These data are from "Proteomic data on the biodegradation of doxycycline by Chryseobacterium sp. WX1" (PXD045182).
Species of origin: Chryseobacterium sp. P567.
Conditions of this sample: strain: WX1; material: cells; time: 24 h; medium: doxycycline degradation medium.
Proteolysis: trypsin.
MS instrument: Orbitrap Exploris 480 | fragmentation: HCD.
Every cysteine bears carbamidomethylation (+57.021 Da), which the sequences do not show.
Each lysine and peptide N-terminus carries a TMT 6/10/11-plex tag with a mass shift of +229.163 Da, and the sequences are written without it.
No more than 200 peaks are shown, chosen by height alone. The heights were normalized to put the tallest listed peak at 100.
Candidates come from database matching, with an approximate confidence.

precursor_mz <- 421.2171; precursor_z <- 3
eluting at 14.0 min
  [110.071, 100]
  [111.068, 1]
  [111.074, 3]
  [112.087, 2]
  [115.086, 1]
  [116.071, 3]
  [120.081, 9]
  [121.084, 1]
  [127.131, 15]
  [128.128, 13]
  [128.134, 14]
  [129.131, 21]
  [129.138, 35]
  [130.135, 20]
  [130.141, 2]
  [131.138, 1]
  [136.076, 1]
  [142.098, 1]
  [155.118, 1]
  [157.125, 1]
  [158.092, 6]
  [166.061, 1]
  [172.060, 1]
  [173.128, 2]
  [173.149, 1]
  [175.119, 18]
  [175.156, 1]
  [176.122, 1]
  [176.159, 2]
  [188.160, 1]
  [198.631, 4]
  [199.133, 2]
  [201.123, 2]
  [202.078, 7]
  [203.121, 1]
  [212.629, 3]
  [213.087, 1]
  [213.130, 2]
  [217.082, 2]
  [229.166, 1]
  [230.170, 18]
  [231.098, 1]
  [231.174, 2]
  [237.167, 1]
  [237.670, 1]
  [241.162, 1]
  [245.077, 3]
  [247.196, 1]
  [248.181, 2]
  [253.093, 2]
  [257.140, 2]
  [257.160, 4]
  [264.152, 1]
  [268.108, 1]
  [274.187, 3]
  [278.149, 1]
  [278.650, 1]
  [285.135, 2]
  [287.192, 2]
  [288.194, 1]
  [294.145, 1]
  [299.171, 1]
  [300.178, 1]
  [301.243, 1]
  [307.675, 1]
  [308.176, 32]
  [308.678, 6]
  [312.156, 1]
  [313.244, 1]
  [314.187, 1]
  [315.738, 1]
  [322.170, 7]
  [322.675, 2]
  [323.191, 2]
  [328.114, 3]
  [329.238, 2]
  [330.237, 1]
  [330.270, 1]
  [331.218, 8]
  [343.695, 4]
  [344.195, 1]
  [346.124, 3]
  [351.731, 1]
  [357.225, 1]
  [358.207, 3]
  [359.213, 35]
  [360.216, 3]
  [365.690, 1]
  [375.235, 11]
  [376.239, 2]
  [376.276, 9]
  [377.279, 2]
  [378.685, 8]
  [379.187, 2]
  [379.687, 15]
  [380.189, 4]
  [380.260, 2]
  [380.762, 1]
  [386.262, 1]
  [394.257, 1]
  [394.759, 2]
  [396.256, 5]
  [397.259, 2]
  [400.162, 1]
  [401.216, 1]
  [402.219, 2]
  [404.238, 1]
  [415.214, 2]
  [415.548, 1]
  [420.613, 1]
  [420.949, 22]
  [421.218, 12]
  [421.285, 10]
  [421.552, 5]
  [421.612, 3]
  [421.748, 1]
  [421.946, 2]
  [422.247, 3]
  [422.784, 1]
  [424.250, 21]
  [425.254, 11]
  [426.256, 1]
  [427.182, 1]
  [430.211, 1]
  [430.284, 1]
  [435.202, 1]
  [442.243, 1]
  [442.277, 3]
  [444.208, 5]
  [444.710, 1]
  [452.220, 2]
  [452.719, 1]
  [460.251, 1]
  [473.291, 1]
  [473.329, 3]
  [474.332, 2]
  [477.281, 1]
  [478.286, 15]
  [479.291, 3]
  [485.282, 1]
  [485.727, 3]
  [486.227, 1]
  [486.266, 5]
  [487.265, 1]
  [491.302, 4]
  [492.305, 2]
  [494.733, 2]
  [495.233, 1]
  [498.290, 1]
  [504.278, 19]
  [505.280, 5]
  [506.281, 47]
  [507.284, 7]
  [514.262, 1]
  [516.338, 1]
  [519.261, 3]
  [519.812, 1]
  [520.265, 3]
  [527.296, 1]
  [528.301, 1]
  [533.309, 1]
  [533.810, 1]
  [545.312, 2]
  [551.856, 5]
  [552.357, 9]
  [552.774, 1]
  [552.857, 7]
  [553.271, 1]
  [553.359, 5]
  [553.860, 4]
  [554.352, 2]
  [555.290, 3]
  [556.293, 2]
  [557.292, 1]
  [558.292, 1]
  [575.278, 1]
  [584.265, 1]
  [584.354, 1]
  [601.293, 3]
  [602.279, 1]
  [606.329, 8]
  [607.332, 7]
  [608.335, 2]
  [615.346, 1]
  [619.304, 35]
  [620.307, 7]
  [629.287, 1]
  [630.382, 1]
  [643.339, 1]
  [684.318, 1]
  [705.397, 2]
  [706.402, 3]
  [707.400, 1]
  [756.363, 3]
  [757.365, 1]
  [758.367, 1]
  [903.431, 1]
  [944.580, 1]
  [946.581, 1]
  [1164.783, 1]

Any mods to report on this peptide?
Nope.

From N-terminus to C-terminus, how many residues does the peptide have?
It contains 8 residues.

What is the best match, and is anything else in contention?
- EFHDETVR - confident, 99%

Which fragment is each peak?
110.071: immonium H
506.281: b2+
619.304: y5+
129.138: reporter
359.213: b1+
129.131: reporter
130.135: reporter
504.278: y4+
175.119: y1+
230.170: intact tag
127.131: reporter
478.286: a2+
379.687: b4++
128.134: reporter
128.128: reporter
421.218: parent+++
375.235: y3+
120.081: immonium F
378.685: y6++
331.218: a1+
322.170: b3++
507.284: b2+ isotope
620.307: y5+ isotope
158.092: y1-NH3+
421.552: parent+++ isotope
486.266: y4-H2O+
444.208: b5++
505.280: y4+ isotope
257.160: y2-NH3+
380.189: b4++ isotope
485.727: b6-H2O++
360.216: b1+ isotope
111.074: immonium H isotope
328.114: internal DET-H2O
601.293: y5-H2O+
756.363: y6+
346.124: internal DET
245.077: internal DE
479.291: a2+ isotope
358.207: y3-NH3+
274.187: y2+
130.141: reporter
253.093: internal HD
415.214: parent-H2O+++
173.128: internal TV-CO
231.174: intact tag isotope
379.187: y6++ isotope
201.123: internal TV
494.733: b6++
452.220: y7++
322.675: b3++ isotope
112.087: immonium R-NH3
257.140: internal FH-CO
376.239: y3+ isotope
285.135: internal FH
217.082: internal DE-CO
602.279: y5-NH3+
131.138: reporter
643.339: b3+
758.367: b4+
903.431: y7+
176.122: y1+ isotope
757.365: y6+ isotope
486.227: b6-H2O++ isotope
444.710: b5++ isotope
400.162: internal FHD
415.548: parent-H2O+++ isotope
615.346: a3+
213.087: internal ET-H2O
121.084: immonium F isotope
495.233: b6++ isotope
231.098: internal ET
452.719: y7++ isotope
435.202: b5-H2O++
487.265: y4-H2O+ isotope
357.225: y3-H2O+

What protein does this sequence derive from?
asparagine synthase (glutamine-hydrolyzing) (EG352_20065, A0AAD0YZP2, Chryseobacterium indologenes), residues 369 to 376 (shared; other genes: 4).

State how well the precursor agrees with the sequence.
The m/z calculates to 421.2173, so the error is -0.5 ppm.